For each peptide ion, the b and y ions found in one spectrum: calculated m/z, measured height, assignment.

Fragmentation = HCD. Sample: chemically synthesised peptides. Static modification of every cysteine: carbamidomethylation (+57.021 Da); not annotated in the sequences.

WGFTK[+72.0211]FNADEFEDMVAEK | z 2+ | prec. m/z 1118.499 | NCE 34
147.113: 434 (y1)
244.108: 924 (b2)
276.155: 261 (y2)
347.193: 999 (y3)
391.176: 377 (b3)
446.261: 487 (y4)
492.224: 160 (b4)
577.301: 555 (y5)
692.328: 560 (y6)
692.340: 560 (b5)
821.371: 269 (y7)
839.409: 162 (b6)
953.452: 44 (b7)
968.439: 294 (y8)
1024.489: 33 (b8)
1097.482: 248 (y9)
1139.516: 59 (b9)
1212.509: 374 (y10)
1268.558: 62 (b10)
1283.546: 387 (y11)
1397.589: 464 (y12)
1544.657: 569 (y13)
1544.669: 569 (b12)
1659.696: 45 (b13)
1744.773: 90 (y14)
1845.821: 49 (y15)

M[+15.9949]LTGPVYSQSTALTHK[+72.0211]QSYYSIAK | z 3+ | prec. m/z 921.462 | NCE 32
147.113: 999 (y1)
218.150: 189 (y2)
261.127: 949 (b2)
362.174: 351 (b3)
416.216: 45 (y7^2)
418.266: 236 (y4)
419.196: 77 (b4)
516.249: 41 (b5)
580.303: 13 (y9^2)
581.329: 179 (y5)
648.833: 182 (y10^2)
699.357: 10 (y11^2)
744.393: 10 (y6)
755.899: 41 (y12^2)
831.425: 120 (y7)
841.941: 15 (y14^2)
885.457: 157 (y15^2)
949.486: 19 (y16^2)
959.483: 21 (y8)
993.002: 154 (y17^2)
1080.503: 27 (b10)
1124.068: 153 (y19^2)
1159.599: 216 (y9)
1172.595: 152 (y20^2)
1201.105: 495 (y21^2)
1251.629: 362 (y22^2)
1296.658: 111 (y10)
1308.636: 21 (b23^2)
1365.672: 27 (b13)
1397.706: 197 (y11)
1510.790: 115 (y12)
1581.827: 36 (y13)
1769.907: 63 (y15)
1897.965: 19 (y16)

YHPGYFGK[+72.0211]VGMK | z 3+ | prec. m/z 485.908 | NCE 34
147.113: 412 (y1)
217.625: 20 (y4^2)
278.153: 173 (y2)
301.130: 999 (b2)
317.683: 25 (y5^2)
335.175: 786 (y3)
346.194: 14 (y6^2)
398.182: 21 (b3)
419.728: 28 (y7^2)
434.243: 702 (y4)
455.204: 164 (b4)
511.740: 8 (b8^2)
578.297: 19 (y10^2)
618.267: 370 (b5)
634.359: 204 (y5)
691.381: 935 (y6)
765.336: 41 (b6)
822.357: 46 (b7)
838.449: 124 (y7)
1001.512: 14 (y8)
1022.473: 71 (b8)
1058.534: 27 (y9)

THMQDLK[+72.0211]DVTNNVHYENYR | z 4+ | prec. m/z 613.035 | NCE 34
175.119: 164 (y1)
239.114: 474 (b2)
307.124: 20 (b5^2)
338.182: 104 (y2)
370.154: 332 (b3)
441.199: 163 (y6^2)
452.225: 159 (y3)
470.225: 12 (y11^3)
490.733: 35 (y7^2)
498.213: 158 (b4)
521.237: 29 (b8^2)
547.754: 71 (y8^2)
569.270: 19 (b14^3)
575.273: 19 (y13^3)
581.268: 266 (y4)
604.776: 151 (y9^2)
612.967: 366 (y14^3)
613.240: 658 (b5)
621.295: 24 (b10^2)
655.300: 633 (y10^2)
704.834: 202 (y11^2)
726.324: 527 (b6)
735.338: 21 (b12^2)
744.331: 695 (y5)
762.347: 522 (y12^2)
784.872: 18 (b13^2)
853.402: 57 (b14^2)
862.405: 118 (y13^2)
881.390: 999 (y6)
926.440: 46 (b7)
980.458: 251 (y7)
1041.467: 155 (b8)
1094.501: 174 (y8)
1140.535: 20 (b9)
1208.544: 131 (y9)
1309.592: 99 (y10)

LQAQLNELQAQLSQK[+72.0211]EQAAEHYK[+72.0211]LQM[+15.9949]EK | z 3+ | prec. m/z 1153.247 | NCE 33
147.113: 267 (y1)
242.150: 999 (b2)
313.187: 395 (b3)
423.191: 109 (y3)
441.246: 307 (b4)
551.249: 184 (y4)
797.415: 206 (b7)
864.450: 143 (y6)
1027.513: 257 (y7)
1054.502: 155 (y16^2)
1111.044: 108 (y17^2)
1164.572: 209 (y8)
1210.592: 260 (y19^2)
1364.651: 224 (y10)
1435.689: 145 (y11)